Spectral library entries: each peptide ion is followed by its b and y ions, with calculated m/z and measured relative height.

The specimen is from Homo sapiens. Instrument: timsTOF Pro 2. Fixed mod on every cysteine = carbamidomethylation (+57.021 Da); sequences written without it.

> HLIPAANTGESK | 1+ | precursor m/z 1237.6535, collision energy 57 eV
BEGIN PEAKS
pic 234.145 / 63 = y_2
pic 251.150 / 68 = b_2
pic 364.234 / 46 = b_3
pic 420.209 / 27 = y_4
pic 461.287 / 43 = b_4
pic 521.257 / 27 = y_5
pic 532.324 / 31 = b_5
pic 603.361 / 12 = b_6
pic 635.299 / 74 = y_6
pic 706.337 / 29 = y_7
pic 717.404 / 37 = b_7
pic 777.374 / 61 = y_8
pic 818.452 / 30 = b_8
pic 874.427 / 100 = y_9
pic 875.473 / 31 = b_9
pic 987.511 / 26 = y_10
pic 1004.516 / 30 = b_10
pic 1091.548 / 11 = b_11
pic 1100.595 / 26 = y_11
END PEAKS

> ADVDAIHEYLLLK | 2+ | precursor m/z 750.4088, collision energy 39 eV
BEGIN PEAKS
pic 260.197 / 56 = y_2
pic 286.140 / 82 = b_3
pic 373.281 / 72 = y_3
pic 401.167 / 60 = b_4
pic 472.204 / 77 = b_5
pic 486.365 / 51 = y_4
pic 585.288 / 28 = b_6
pic 649.428 / 33 = y_5
pic 722.347 / 15 = b_7
pic 778.471 / 71 = y_6
pic 851.389 / 58 = b_8
pic 915.530 / 100 = y_7
pic 1014.453 / 13 = b_9
pic 1028.614 / 76 = y_8
pic 1099.651 / 64 = y_9
pic 1127.537 / 58 = b_10
pic 1214.678 / 31 = y_10
pic 1240.621 / 13 = b_11
pic 1313.746 / 47 = y_11
pic 1353.705 / 32 = b_12
END PEAKS

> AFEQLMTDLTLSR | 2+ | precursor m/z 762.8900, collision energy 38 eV
BEGIN PEAKS
pic 348.155 / 17 = b_3
pic 476.214 / 100 = b_4
pic 476.283 / 17 = y_4
pic 589.298 / 44 = b_5
pic 589.367 / 39 = y_5
pic 704.394 / 88 = y_6
pic 805.441 / 44 = y_7
pic 936.482 / 95 = y_8
pic 1049.566 / 22 = y_9
END PEAKS

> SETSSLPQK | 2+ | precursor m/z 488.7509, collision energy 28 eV
BEGIN PEAKS
pic 217.082 / 84 = b_2
pic 318.130 / 25 = b_3
pic 372.224 / 87 = y_3
pic 485.308 / 40 = y_4
pic 492.194 / 26 = b_5
pic 572.340 / 35 = y_5
pic 605.278 / 29 = b_6
pic 659.372 / 100 = y_6
pic 760.420 / 40 = y_7
END PEAKS

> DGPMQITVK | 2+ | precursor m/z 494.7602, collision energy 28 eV
BEGIN PEAKS
pic 270.108 / 41 = b_3
pic 347.229 / 52 = y_3
pic 460.313 / 41 = y_4
pic 529.208 / 28 = b_5
pic 588.372 / 71 = y_5
pic 642.292 / 39 = b_6
pic 719.412 / 100 = y_6
pic 816.465 / 28 = y_7
pic 873.486 / 44 = y_8
END PEAKS

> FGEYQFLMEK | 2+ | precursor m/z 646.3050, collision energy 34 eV
BEGIN PEAKS
pic 205.097 / 61 = b_2
pic 276.155 / 8 = y_2
pic 334.140 / 67 = b_3
pic 407.196 / 83 = y_3
pic 497.203 / 23 = b_4
pic 520.280 / 100 = y_4
pic 625.262 / 17 = b_5
pic 667.348 / 99 = y_5
pic 795.407 / 69 = y_6
pic 885.414 / 21 = b_7
pic 958.470 / 62 = y_7
pic 1087.513 / 32 = y_8
pic 1144.534 / 36 = y_9
pic 1145.497 / 8 = b_9
END PEAKS

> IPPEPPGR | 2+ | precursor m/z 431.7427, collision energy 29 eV
BEGIN PEAKS
pic 329.193 / 41 = y_3
pic 426.246 / 68 = y_4
pic 555.289 / 10 = y_5
pic 652.341 / 100 = y_6
pic 749.394 / 11 = y_7
END PEAKS

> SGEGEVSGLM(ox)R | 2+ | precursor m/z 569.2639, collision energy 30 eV
BEGIN PEAKS
pic 274.103 / 73 = b_3
pic 322.154 / 7 = y_2
pic 331.125 / 21 = b_4
pic 435.238 / 23 = y_3
pic 460.167 / 40 = b_5
pic 492.260 / 54 = y_4
pic 559.236 / 17 = b_6
pic 579.292 / 100 = y_5
pic 646.268 / 15 = b_7
pic 678.360 / 95 = y_6
pic 807.403 / 14 = y_7
pic 864.424 / 38 = y_8
pic 993.467 / 14 = y_9
END PEAKS

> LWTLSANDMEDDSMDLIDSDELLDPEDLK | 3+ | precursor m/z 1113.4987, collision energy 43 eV
BEGIN PEAKS
pic 375.224 / 65 = y_3
pic 401.218 / 65 = b_3
pic 514.302 / 14 = b_4
pic 601.319 / 77 = y_5
pic 601.334 / 14 = b_5
pic 672.372 / 30 = b_6
pic 716.346 / 100 = y_6
pic 751.367 / 14 = y_13^2+
pic 786.414 / 14 = b_7
pic 829.430 / 14 = y_7
pic 901.441 / 58 = b_8
pic 942.514 / 38 = y_8
pic 1032.482 / 14 = b_9
pic 1071.557 / 61 = y_9
pic 1161.525 / 30 = b_10
pic 1186.584 / 30 = y_10
pic 1388.643 / 31 = y_12
END PEAKS